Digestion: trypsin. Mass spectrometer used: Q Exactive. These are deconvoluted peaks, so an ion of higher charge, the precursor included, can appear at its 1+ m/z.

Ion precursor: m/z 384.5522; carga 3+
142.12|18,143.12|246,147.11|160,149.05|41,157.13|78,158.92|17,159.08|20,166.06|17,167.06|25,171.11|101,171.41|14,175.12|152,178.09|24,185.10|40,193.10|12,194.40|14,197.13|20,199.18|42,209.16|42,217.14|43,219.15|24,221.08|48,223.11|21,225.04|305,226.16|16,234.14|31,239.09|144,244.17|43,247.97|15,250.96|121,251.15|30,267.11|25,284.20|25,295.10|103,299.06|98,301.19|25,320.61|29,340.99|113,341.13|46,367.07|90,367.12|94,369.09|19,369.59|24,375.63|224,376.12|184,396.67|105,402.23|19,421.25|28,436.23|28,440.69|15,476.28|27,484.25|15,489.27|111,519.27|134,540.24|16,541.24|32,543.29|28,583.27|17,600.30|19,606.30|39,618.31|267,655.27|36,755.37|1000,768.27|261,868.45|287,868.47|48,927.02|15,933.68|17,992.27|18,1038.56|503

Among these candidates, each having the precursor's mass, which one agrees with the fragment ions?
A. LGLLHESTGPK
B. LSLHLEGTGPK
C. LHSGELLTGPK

LGLLHESTGPK, choice A. b and y ions that find a matching peak: 11 for A, 5 for B and 6 for C.

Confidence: high
Assigned peaks:
147.11  y1
244.17  y2
301.19  y3
402.23  y4
489.27  y5
618.31  y6
755.37  y7
868.45  y8
1038.56  y10
171.11  b2
284.20  b3
226.16  y2-H2O
600.30  y6-H2O
143.12  a2
159.08  internal TG
251.15  internal LH
267.11  internal HE
421.25  internal GLLH